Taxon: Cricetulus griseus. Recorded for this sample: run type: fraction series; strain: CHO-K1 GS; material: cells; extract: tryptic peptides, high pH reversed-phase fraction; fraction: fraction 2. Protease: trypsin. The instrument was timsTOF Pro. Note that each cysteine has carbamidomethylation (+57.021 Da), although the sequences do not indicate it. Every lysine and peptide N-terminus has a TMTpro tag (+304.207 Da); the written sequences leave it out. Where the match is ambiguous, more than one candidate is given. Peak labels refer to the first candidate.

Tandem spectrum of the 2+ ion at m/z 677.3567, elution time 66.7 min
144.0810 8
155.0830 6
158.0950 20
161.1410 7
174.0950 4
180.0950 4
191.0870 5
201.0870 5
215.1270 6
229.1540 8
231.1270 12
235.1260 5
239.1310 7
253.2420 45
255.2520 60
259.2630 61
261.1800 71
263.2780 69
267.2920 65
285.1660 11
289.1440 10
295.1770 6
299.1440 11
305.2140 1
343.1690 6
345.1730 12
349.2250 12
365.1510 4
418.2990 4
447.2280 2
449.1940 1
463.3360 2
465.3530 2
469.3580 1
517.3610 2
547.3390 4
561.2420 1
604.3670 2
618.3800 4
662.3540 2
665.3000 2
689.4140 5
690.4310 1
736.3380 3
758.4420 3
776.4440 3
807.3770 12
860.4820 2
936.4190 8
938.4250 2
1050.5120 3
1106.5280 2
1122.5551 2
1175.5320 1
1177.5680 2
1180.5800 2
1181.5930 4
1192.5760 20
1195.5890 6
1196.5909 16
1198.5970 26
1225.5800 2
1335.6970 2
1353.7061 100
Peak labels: 447.2280 -> y5; 665.3000 -> y7 +SM; 736.3380 -> y8 +A; 807.3770 -> y9 +A; 936.4190 -> y10 +E; 418.2990 -> b1 +I; 547.3390 -> b2 +E; 618.3800 -> b3 +A; 689.4140 -> b4 +A; 776.4440 -> b5 +S; 158.0950 -> y1-NH3; 285.1660 -> y3-H2O; 343.1690 -> y4-NH3; 561.2420 -> y6-NH3; 758.4420 -> b5-H2O; 1353.7061 -> prec; 305.2140 -> cleaved tag
First choice: IEAASMSGAGR
Certainty: 90%
Other candidates: none
Precursor error: -4.0 ppm; Intensity explained: 24%; Bonds covered: 6 of 10; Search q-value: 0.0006; Measured neutral mass: 1352.699 Da